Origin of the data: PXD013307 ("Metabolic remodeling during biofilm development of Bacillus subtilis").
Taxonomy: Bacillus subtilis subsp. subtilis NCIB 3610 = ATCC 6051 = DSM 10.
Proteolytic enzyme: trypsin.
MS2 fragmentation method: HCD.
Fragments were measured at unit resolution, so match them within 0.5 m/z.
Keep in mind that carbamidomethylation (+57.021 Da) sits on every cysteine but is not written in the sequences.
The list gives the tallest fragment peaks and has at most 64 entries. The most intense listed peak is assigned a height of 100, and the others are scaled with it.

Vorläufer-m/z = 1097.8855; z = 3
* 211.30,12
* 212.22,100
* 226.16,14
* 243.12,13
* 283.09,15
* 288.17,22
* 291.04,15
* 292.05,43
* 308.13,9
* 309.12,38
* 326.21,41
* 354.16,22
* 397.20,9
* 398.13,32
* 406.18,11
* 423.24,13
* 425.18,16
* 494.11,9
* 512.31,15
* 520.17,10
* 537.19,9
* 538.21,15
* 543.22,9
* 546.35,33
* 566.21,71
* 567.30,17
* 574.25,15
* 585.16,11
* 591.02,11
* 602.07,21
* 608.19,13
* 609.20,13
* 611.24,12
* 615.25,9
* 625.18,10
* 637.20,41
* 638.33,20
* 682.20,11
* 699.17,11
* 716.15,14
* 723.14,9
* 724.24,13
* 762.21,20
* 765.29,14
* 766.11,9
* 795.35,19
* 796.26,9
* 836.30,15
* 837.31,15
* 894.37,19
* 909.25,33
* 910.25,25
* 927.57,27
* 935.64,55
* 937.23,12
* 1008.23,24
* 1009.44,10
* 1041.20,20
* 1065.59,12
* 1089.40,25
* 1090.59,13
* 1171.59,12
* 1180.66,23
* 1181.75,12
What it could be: {"AVSPQQAIVIADQNNASIQYDQTAQAPFFR": "probable"}
Monoisotopic mass: 3290.6320 Da
Mass error: +0.8 ppm
Bonds covered: 11 of 29
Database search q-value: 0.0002
Identified fragments: [(566.21, "y4"), (637.20, "y5"), (398.13, "b8++"), (1180.66, "y10"), (638.33, "y5 isotope"), (894.37, "b9"), (795.35, "b8"), (567.30, "y4 isotope"), (836.30, "y7"), (765.29, "y6"), (1181.75, "y10 isotope"), (1065.59, "y9"), (937.23, "y8"), (611.24, "b6"), (682.20, "b7"), (796.26, "b8 isotope")]